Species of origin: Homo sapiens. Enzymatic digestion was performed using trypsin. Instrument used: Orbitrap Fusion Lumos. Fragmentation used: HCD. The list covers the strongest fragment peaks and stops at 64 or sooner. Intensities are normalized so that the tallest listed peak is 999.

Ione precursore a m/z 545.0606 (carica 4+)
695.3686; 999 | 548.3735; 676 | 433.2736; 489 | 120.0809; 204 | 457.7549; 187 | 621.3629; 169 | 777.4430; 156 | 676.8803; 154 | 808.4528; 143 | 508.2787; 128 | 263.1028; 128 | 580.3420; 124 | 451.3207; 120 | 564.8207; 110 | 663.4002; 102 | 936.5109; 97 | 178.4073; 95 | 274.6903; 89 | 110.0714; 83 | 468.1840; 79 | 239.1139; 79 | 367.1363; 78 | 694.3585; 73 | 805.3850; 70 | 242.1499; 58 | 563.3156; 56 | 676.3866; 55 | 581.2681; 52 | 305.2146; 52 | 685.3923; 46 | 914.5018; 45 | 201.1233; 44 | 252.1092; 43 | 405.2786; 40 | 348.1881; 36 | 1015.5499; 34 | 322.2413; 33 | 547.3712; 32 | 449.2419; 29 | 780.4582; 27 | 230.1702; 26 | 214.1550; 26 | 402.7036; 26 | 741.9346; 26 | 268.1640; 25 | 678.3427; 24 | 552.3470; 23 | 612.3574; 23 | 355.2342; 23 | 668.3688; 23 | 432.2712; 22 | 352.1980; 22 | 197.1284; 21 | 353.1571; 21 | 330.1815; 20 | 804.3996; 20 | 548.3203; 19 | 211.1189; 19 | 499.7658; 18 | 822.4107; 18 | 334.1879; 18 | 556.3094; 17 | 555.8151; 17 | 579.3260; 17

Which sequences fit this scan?
1) [TMTpro]-QFDIQLLTHNDPK[TMTpro] - 0.99

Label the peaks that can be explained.
110.07 imm(H); 120.08 imm(F); 211.12 internal TH-CO; 214.16 internal IQ-CO; 239.11 internal TH; 242.15 internal IQ; 252.11 internal HN; 263.10 internal FD; 274.69 y2²⁺; 305.21 intact tag; 334.19 internal LTH-H2O; 352.20 internal LTH; 353.16 internal THN; 355.23 internal IQL; 367.14 internal HND; 405.28 a1; 433.27 b1; 449.24 y5-NH3²⁺; 451.32 y1; 457.75 y5²⁺; 468.18 internal THND; 499.77 y6-NH3²⁺; 508.28 y6²⁺; 548.37 y2; 552.35 a2; 555.82 y7-H2O²⁺; 556.31 y7-NH3²⁺; 563.32 b2-NH3; 564.82 y7²⁺; 580.34 b2; 612.36 y8-H2O²⁺; 621.36 y8²⁺; 663.40 y3; 676.39 y9-H2O²⁺; 676.88 y9-NH3²⁺; 678.34 b3-NH3; 685.39 y9²⁺; 695.37 b3; 741.93 y10²⁺; 777.44 y4; 780.46 a4; 808.45 b4; 914.50 y5; 936.51 b5; 1015.55 y6

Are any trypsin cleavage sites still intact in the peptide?
No missed sites.

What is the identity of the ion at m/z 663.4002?
Ion: y3. m/z: 663.4002. Corresponds to the last 3 residues (DPK), charge 1+.